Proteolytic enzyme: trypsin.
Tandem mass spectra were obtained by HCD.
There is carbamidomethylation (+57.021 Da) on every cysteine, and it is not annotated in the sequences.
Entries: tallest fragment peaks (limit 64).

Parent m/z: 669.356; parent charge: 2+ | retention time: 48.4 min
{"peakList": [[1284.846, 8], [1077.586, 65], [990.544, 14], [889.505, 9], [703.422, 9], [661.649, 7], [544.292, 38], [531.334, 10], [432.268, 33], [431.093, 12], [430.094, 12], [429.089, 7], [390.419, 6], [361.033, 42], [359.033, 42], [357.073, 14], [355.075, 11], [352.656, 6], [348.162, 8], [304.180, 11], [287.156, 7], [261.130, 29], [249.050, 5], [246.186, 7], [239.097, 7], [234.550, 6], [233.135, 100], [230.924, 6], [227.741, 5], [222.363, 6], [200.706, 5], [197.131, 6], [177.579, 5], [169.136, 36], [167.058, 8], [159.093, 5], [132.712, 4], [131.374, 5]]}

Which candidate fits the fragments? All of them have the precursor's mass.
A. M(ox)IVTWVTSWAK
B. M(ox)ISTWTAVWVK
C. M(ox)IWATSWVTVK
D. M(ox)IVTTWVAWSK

Choice B (M(ox)ISTWTAVWVK). Compare the matched b and y ions: 2 for A, 8 for B, 2 for C and 2 for D.

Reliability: 0.99
Ion assignments:
y2+ +VK: 246.186
y3+ +W: 432.268
y4+ +V: 531.334
y6+ +TA: 703.422
y7+ +W: 889.505
y8+ +T: 990.544
y9+ +S: 1077.586
b2+ +M(ox)I: 261.130
b3+ +S: 348.162
b2-CH4SO+: 197.131
a2+: 233.135
imm W: 159.093